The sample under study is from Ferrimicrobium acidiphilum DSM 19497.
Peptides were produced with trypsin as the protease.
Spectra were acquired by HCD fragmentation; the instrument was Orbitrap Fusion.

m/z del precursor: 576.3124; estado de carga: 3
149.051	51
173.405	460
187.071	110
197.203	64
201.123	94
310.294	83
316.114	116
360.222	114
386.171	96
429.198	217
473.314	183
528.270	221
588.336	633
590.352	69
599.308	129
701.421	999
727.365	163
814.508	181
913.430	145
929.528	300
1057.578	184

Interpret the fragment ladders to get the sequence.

Precursor m/z 576.3124 at 3+ works out to 1725.915 Da neutral mass.

y ions read from the C-terminal end; the starting point is water plus a proton (19.018):
y 360.222: +341.204 = a stretch of undetermined residues
y 473.314: +113.092 = L/I
y 588.336: +115.022 = D
y 701.421: +113.085 = L/I
y 814.508: +113.087 = L/I
y 929.528: +115.020 = D
y 1057.578: +128.050 = a mass that would fit Q, or A + G
The last y ion falls 669.34 short of MH+, which corresponds to a stretch of undetermined residues

The b ions, taken from the N-terminus, build up from a proton (1.007):
b 187.071: +186.064 = a mass that would fit W, or A + D, or E + G
b 316.114: +129.043 = E
b 429.198: +113.084 = L/I
b 528.270: +99.072 = V
b 599.308: +71.038 = A
b 727.365: +128.057 = a mass that would fit Q, or A + G
b 913.430: +186.065 = a mass that would fit W, or A + D, or E + G

The complement of y 1057.578 lies 71.04 from b 599.308: A
The complement of y 1057.578 lies 57.01 from b 727.365: G
The complement of y 929.528 lies 71.04 from b 727.365: A

What the steps support is [186.064 Da]ELVAAGADLLDL[341.204 Da]; they leave the rest open. Each L may be isoleucine.

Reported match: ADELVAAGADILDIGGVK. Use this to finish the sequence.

- AD: calculated 186.064, observed 186.064
- GGVK: calculated 341.206, observed 341.204
The whole peptide comes to 1725.915 Da, against 1725.915 measured.

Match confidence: near certain, 99%
Identified fragments:
187.07: b2
316.11: b3
360.22: y4
429.20: b4
473.31: y5
528.27: b5
588.34: y6
599.31: b6
701.42: y7
727.37: b8
814.51: y8
913.43: b10
929.53: y9
1057.58: y11